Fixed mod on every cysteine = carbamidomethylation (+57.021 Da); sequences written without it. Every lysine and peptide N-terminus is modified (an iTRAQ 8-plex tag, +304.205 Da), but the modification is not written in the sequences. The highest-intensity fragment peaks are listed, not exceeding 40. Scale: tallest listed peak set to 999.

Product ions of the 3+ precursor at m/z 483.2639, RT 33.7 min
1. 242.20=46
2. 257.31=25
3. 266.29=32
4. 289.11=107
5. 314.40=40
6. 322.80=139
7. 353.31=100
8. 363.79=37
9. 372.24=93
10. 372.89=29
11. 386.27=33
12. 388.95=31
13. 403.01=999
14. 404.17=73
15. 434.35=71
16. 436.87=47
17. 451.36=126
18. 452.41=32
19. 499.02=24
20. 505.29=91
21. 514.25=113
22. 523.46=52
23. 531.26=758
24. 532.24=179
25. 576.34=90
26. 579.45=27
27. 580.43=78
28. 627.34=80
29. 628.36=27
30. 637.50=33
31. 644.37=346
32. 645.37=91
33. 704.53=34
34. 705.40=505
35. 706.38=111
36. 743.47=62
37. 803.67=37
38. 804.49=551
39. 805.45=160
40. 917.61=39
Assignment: EAAEVLQNNR
Confidence: 99%
Elemental formula: C53[13C]7H102N19[15N]O21
Mass error: -2.4 ppm
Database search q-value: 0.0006
Precursor neutral mass: 1446.770 Da
Stretches of unproven order: none
Annotation: 403.01 -> b(5)²⁺, 531.26 -> y(4), 804.49 -> b(5), 705.40 -> b(4), 644.37 -> y(5), 532.24 -> y(4) 13C, 805.45 -> b(5) 13C, 322.80 -> y(5)²⁺, 514.25 -> y(4)-NH3 or b(7)-H2O²⁺, 706.38 -> b(4) 13C, 289.11 -> y(2), 353.31 -> b(4)²⁺, 372.24 -> y(6)²⁺, 645.37 -> y(5) 13C, 505.29 -> b(2), 576.34 -> b(3), 627.34 -> y(5)-NH3, 580.43 -> b(8)²⁺, 434.35 -> b(1), 743.47 -> y(6), 523.46 -> b(7)²⁺, 436.87 -> y(7)²⁺, 917.61 -> b(6), 386.27 -> y(3)-NH3, 637.50 -> b(9)²⁺, 266.29 -> y(4)²⁺

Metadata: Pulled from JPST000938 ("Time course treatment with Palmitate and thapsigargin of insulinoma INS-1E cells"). The analysed material came from Rattus rattus. Recorded for this sample: material: INS-1E insulinoma cells; strain: INS-1E. The protein sample was treated with trypsin for digestion. The fragmentation method was CID, and the measurements were made on LTQ Orbitrap Velos. Fragments were measured at unit resolution, so match them within 0.5 m/z.